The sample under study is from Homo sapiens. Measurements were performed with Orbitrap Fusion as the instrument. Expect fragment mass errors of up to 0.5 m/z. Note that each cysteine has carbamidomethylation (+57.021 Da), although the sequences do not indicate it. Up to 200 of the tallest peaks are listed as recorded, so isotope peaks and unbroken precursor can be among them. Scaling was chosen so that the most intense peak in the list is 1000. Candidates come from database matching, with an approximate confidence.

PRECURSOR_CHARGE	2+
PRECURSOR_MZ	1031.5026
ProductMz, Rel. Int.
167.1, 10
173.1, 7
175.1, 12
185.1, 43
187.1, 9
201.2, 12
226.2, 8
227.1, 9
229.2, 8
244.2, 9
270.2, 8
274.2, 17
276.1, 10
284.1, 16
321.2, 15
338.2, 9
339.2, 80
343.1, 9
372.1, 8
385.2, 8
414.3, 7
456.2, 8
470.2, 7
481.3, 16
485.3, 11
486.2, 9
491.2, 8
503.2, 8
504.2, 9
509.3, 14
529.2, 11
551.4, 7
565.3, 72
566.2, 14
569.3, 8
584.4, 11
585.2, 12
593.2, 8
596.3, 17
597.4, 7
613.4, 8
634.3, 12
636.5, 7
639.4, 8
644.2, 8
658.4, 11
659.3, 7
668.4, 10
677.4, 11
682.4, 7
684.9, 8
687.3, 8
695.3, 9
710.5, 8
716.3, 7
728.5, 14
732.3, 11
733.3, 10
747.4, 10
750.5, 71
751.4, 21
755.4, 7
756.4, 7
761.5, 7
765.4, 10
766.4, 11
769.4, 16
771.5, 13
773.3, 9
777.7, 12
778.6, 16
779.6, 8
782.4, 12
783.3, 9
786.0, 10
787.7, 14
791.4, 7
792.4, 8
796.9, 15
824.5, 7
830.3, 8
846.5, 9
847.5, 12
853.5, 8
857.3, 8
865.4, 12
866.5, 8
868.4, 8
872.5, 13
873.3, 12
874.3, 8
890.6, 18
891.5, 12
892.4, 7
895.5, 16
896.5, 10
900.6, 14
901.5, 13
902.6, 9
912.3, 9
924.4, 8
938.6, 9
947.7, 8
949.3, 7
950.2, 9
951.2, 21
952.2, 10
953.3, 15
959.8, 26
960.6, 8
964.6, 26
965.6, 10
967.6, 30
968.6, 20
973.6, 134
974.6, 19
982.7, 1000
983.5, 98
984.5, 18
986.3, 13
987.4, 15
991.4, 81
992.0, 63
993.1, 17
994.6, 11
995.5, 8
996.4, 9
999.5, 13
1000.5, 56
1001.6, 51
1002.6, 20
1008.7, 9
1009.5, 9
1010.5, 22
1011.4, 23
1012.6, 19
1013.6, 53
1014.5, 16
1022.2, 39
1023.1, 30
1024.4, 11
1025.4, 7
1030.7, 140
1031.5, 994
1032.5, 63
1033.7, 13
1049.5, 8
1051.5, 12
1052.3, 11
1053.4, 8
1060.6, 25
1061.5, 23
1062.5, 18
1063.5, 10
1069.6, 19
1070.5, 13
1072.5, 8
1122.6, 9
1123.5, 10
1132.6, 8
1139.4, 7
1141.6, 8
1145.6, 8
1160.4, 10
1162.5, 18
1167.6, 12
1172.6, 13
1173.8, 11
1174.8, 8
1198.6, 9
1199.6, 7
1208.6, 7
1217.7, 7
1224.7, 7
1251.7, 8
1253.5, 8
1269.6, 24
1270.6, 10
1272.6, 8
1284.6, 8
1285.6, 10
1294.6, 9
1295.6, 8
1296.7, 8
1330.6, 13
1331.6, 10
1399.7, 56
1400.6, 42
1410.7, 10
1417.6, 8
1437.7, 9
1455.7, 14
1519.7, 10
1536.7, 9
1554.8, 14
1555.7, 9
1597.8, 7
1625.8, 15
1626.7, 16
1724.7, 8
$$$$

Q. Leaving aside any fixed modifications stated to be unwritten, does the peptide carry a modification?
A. Yes, as follows: a heavy SILAC label on R13, phosphorylation on S15 and a heavy SILAC label on R20.

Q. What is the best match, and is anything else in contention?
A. SGGGLHSVAEGVR[+10.0083]LS[+79.9663]PEPGR[+10.0083] (prob. 99%)

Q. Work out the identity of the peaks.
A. 185.1: y1 | 339.2: y3 | 565.3: y5 | 566.2: y5 iso1 | 959.8: y18 2+ | 982.7: precursor-H3PO4 2+ | 1011.4: y8 | 1269.6: y12-H3PO4 | 1270.6: y12-H3PO4 iso1 | 1399.7: b15-H3PO4 | 1400.6: b15-H3PO4 iso1

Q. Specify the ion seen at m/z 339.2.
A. Assignment for m/z 339.2: y3, i.e. the last 3 residues (PGR), charge 1+.

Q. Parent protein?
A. Box C/D snoRNA protein 1 (ZNHIT6, Q9NWK9), residues 11 to 30.